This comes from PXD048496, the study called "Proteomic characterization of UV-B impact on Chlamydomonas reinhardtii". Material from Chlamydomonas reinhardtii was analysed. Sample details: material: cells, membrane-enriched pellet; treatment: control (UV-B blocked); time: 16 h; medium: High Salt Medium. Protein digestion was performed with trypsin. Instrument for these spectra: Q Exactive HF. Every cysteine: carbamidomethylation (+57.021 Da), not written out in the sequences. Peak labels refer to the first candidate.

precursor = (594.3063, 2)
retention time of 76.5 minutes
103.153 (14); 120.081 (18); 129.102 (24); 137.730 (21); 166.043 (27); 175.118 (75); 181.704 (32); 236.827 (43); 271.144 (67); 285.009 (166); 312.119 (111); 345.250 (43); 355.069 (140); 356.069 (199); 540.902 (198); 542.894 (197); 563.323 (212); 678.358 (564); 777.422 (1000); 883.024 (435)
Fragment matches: immonium F (120.08), y1+ (175.12), b3+ (312.12), y4+ (563.32), y5+ (678.36), y6+ (777.42)
First choice: [Gln->pyro-Glu]-QAEVVDQIFR
Estimated confidence: 0.99
Next best: none
Modifications: cyclisation to pyroglutamate on the N-terminus
Monoisotopic mass: 1186.5982 Da
Explained intensity: 55%
Backbone bonds with an ion: 5 of 9
Observed mass: 1186.598 Da
Order not fixed by the main ion series: Q1-E3, Q7-F9